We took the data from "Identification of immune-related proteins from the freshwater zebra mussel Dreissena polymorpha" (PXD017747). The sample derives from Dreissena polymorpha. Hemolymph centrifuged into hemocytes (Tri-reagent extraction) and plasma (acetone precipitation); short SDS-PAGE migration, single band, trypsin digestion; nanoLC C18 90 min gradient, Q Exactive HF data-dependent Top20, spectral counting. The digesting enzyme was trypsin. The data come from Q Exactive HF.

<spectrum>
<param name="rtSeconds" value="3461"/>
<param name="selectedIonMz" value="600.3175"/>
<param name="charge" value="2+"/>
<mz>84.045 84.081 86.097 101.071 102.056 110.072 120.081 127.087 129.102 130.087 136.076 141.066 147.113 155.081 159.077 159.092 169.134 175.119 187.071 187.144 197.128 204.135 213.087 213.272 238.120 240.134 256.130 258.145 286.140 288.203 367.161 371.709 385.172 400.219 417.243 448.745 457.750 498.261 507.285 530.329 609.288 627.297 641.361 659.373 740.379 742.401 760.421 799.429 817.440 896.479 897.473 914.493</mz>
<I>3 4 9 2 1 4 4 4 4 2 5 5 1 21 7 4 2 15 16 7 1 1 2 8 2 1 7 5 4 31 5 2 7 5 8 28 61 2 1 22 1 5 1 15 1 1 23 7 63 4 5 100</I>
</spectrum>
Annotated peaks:
84.05,E-H2O immonium
86.10,L/I immonium
102.06,E immonium
127.09,int. PG-CO
155.08,int. PG
159.08,a2
169.13,int. VP-CO
175.12,y1
187.07,b2
197.13,int. VP
238.12,int. PGT-H2O
256.13,int. PGT
258.15,a3
286.14,b3
288.20,y2
371.71,y6-H2O++
385.17,int. PGTE
400.22,y3-NH3
417.24,y3
448.75,y8-H2O++
457.75,y8++
507.29,y9++
530.33,y4
627.30,int. PGTEIE
641.36,y5-H2O
659.37,y5
760.42,y6
799.43,y7-H2O
817.44,y7
896.48,y8-H2O
897.47,y8-NH3
914.49,y8
Leading candidate: ADVPGTEIEIR (99%)
Mods: none
Molecular formula: C51H86N14O19
Intensity explained: 89%
Bond coverage: 9 of 10
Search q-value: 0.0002
Observed mass: 1198.620 Da
Stretches of unproven order: A1-D2